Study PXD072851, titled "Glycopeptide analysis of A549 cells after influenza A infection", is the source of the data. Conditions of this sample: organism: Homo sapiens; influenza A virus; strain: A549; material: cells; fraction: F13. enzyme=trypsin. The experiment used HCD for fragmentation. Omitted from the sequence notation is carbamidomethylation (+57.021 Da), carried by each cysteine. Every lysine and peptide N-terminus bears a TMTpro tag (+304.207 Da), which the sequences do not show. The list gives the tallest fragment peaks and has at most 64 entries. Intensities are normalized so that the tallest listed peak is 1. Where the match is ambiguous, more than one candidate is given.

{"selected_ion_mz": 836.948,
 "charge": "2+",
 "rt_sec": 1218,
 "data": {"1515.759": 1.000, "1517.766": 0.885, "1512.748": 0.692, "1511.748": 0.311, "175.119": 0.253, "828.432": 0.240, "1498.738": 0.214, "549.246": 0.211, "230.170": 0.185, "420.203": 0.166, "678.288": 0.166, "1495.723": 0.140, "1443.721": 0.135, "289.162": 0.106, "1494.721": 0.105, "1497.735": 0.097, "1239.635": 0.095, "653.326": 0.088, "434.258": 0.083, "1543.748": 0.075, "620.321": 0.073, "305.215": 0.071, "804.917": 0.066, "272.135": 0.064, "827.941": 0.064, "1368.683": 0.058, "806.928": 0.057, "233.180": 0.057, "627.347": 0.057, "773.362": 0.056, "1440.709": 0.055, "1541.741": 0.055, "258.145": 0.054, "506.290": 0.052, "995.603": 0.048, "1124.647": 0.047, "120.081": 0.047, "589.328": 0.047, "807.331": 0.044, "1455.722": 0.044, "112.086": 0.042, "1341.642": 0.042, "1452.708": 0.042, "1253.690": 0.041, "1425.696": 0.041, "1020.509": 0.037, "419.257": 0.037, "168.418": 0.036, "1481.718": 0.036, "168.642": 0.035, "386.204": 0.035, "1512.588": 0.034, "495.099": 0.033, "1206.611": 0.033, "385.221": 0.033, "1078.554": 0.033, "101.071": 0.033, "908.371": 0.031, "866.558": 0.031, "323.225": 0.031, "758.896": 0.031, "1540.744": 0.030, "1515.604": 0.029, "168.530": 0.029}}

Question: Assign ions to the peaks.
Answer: y1 +R at 175.119; y2 +N at 289.162; y3 +M at 420.203; y4 +E at 549.246; y5 +E at 678.288; y6 +E at 807.331; y7 +K at 1239.635; y7++ at 620.321; b1 +E at 434.258; b2 +K at 866.558; b3 +E at 995.603; b4 +E at 1124.647; b5 +E at 1253.690; b5++ at 627.347; y2-NH3 at 272.135; precursor-H2O++ at 827.941; precursor-NH3++ at 828.432; immonium R-NH3 at 112.086; cleaved tag at 305.215

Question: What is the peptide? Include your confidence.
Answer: EKEEEMNR
Assignment confidence: high, 99%

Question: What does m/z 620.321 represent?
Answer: The identity of the m/z 620.321 peak is y7++: the last 7 residues (KEEEMNR), charge 2+.